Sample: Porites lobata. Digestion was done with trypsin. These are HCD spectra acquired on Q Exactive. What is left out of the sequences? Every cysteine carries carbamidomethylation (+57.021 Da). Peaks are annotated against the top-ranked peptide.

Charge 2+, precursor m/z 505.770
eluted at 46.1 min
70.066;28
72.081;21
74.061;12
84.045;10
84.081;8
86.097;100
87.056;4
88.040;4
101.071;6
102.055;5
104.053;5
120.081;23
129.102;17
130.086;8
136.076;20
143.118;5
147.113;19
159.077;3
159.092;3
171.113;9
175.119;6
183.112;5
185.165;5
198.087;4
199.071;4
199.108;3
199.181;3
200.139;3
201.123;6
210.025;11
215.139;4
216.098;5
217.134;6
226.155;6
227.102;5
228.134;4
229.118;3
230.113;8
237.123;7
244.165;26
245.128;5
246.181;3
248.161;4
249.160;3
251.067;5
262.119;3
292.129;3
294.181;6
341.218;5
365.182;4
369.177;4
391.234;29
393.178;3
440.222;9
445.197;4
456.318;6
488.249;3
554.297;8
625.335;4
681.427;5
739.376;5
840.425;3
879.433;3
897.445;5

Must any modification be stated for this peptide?
Modifications to report: none.

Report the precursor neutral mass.
Using (m/z − 1.00728) × 2, the mass is 1009.525 Da.

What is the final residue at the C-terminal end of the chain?
K, that is, lysine.

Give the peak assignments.
70.07 imm P
74.06 imm T
84.08 imm K-NH3
86.10 imm L/I
87.06 imm N
120.08 imm F
129.10 y1-H2O
130.09 y1-NH3
136.08 imm Y
143.12 a2
147.11 y1
159.08 int GT
171.11 b2
198.09 int TN-H2O
216.10 int TN
217.13 int PF-CO
244.17 a3
245.13 int PF
294.18 y2
369.18 b4-NH3
391.23 y3
554.30 y4
625.34 y5
739.38 y6
840.43 y7
879.43 y8-H2O
897.45 y8

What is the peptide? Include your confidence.
LGTNAYPFK (prob. 99%)

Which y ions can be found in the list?
y1, y2, y3, y4, y5, y6, y7 and y8.

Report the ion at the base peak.
The annotation at m/z 86.097 is imm L/I, which stands for the immonium ion of leucine or isoleucine.

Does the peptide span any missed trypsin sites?
None.

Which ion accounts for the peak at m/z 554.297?
mz=554.297; ion=y4; description=the last 4 residues (YPFK), charge 1+